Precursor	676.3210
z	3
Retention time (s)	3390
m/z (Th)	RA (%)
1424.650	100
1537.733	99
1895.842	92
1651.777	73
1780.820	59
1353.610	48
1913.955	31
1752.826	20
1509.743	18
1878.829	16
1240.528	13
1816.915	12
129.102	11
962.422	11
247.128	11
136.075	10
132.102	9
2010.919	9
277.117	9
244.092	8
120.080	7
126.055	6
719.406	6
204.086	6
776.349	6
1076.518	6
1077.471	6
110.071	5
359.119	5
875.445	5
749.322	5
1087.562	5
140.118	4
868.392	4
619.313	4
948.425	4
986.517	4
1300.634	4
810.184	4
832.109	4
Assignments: 132.10 = y1, 247.13 = y2, 749.32 = b6, 1077.47 = b9, 1240.53 = b10, 1353.61 = b11, 1424.65 = b12, 1537.73 = b13, 1651.78 = b14, 1780.82 = b15, 1895.84 = b16, 948.43 = b16(2+), 1878.83 = b16-NH3, 1509.74 = a13, 1752.83 = a15, 244.09 = int(QD), 359.12 = int(NED), 136.08 = imm Y
Sequences that fit:
- RQDAYDGRDYIALNEDL, tentative
- RQDAYDGRDYLALNEDL, tentative
These differ only by I and L, which have the same mass.
Measured neutral mass: 2025.941 Da

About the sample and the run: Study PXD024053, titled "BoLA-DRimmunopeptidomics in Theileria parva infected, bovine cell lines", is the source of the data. Derived from Bos taurus. No protease was added before measurement.